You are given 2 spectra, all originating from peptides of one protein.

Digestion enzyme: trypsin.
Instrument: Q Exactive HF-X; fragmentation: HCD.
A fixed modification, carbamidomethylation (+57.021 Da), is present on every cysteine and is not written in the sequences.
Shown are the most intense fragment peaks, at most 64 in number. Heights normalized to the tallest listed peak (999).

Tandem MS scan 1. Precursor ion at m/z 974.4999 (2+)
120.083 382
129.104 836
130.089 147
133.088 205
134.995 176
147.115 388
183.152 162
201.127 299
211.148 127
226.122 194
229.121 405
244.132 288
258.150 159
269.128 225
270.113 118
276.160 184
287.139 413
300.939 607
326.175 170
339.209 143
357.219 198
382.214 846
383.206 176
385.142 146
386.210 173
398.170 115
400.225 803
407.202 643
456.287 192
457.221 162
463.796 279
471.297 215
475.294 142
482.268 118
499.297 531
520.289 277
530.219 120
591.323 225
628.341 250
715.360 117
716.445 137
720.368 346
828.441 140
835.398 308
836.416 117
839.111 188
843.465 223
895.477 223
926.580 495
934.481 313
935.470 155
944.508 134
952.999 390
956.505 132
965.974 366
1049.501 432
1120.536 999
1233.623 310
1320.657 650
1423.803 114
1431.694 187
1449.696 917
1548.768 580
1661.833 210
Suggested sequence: [+43.0058]-DKLVESIADVDEAIMEK [90%]
Interpreted peaks: y10 at 1120.54; y13 at 1449.70; b3-H2O at 382.21; y1-H2O at 129.10; b3 at 400.23; y12 at 1320.66; y3 at 407.20; y14 at 1548.77; b4 at 499.30; y9 at 1049.50; b2 at 287.14; internal VE at 229.12; y1 at 147.12; p-NH3²⁺ at 965.97; y6 at 720.37; y8 at 934.48; y11 at 1233.62; y7 at 835.40; internal SI at 201.13; y4 at 520.29; b5 at 628.34; b2-H2O at 269.13; y5 at 591.32; y16²⁺ at 895.48; a4 at 471.30; y15 at 1661.83; y13-H2O at 1431.69; y2 at 276.16; b3-NH3 at 383.21; y2-H2O at 258.15; y1-NH3 at 130.09; b2-NH3 at 270.11; b4-NH3 at 482.27

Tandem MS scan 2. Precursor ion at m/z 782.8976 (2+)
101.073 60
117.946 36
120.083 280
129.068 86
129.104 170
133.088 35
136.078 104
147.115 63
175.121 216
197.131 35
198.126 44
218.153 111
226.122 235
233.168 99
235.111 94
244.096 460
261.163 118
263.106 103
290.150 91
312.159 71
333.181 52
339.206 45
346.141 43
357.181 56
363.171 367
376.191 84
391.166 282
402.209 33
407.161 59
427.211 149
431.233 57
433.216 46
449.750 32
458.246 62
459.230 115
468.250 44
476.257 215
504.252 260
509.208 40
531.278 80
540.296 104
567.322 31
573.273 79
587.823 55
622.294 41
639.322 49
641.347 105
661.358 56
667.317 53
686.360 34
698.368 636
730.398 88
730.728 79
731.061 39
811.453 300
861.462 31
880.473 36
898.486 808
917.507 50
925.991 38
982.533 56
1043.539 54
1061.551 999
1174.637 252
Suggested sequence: GADFLYSLGTLHDR [90%]
Interpreted peaks: y9 at 1061.55; y8 at 898.49; y6 at 698.37; b3 at 244.10; a4 at 363.17; y7 at 811.45; b4 at 391.17; Imm-F at 120.08; b5 at 504.25; y10 at 1174.64; y1 at 175.12; a5 at 476.26; y3 at 427.21; internal FL at 261.16; y5 at 641.35; Imm-Y at 136.08; y4 at 540.30; internal DF at 263.11; internal FL-CO at 233.17; internal DF-CO at 235.11; y2 at 290.15; b2 at 129.07; internal DFL at 376.19; y9²⁺ at 531.28; a2 at 101.07; y11²⁺ at 661.36; y10²⁺ at 587.82; y9-H2O at 1043.54; b6 at 667.32; a6 at 639.32; y8-H2O at 880.47; y8²⁺ at 449.75

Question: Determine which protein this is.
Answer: Elongation factor G (fusA, A0A1D2JVD7, Brochothrix thermosphacta).

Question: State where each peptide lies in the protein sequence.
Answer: GADFLYSLGTLHDR (141-154), DKLVESIADVDEAIMEK (212-228).

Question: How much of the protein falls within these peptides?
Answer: 31/691 residues (4%).